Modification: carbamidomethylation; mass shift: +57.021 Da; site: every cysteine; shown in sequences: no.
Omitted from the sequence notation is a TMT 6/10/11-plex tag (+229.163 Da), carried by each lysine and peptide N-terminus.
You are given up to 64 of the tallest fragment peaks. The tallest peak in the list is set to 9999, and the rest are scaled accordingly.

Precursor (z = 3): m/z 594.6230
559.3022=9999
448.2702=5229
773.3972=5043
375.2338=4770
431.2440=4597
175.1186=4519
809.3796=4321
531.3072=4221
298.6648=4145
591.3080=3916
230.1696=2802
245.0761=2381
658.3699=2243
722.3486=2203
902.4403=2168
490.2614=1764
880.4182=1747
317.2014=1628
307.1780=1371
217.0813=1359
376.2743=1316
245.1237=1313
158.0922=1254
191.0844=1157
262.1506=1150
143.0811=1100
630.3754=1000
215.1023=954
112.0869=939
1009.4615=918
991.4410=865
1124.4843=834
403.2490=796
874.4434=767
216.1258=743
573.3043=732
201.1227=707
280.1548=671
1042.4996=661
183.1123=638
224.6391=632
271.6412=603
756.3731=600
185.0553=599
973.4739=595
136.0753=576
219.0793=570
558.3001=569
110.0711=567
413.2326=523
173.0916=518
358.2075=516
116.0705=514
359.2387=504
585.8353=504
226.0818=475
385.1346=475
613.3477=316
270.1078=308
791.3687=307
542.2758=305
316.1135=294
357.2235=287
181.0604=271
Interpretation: SNQVDEASMTDLSR
How sure: 99%
PTMs: only the fixed ones
Elemental formula: C68[13C]4H121N20[15N]O29S
Explained intensity: 77%
Backbone bonds with an ion: 13 of 13
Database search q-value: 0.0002
Taxon: Chlamydomonas reinhardtii
Precursor neutral mass: 1780.847 Da
Ions assigned: 112.0869 is imm R-NH3, 158.0922 is y1-NH3, 175.1186 is y1, 183.1123 is int LS-H2O, 191.0844 is int SM-CO, 201.1227 is int LS, 215.1023 is int VD, 217.0813 is int TD, 219.0793 is int SM, 230.1696 is intact tag, 245.0761 is int DE, 245.1237 is y2-NH3, 262.1506 is y2, 316.1135 is int DEA, 317.2014 is b1, 357.2235 is y3-H2O, 358.2075 is y3-NH3, 375.2338 is y3, 403.2490 is a2, 413.2326 is b2-H2O, 431.2440 is b2, 490.2614 is y4, 531.3072 is a3, 542.2758 is b3-NH3, 559.3022 is b3, 591.3080 is y5, 630.3754 is a4, 658.3699 is b4, 722.3486 is y6, 756.3731 is b5-NH3, 773.3972 is b5, 791.3687 is y7-H2O, 809.3796 is y7, 874.4434 is a6, 880.4182 is y8, 902.4403 is b6, 973.4739 is b7, 991.4410 is y9-H2O, 1009.4615 is y9, 1042.4996 is b8-H2O, 1124.4843 is y10

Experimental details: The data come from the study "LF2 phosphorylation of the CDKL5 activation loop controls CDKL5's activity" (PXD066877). Sample: Chlamydomonas reinhardtii. Experimental condition: method: TMT 6-plex, Q Exactive Plus. The digesting enzyme was trypsin. Peptides were fragmented with HCD.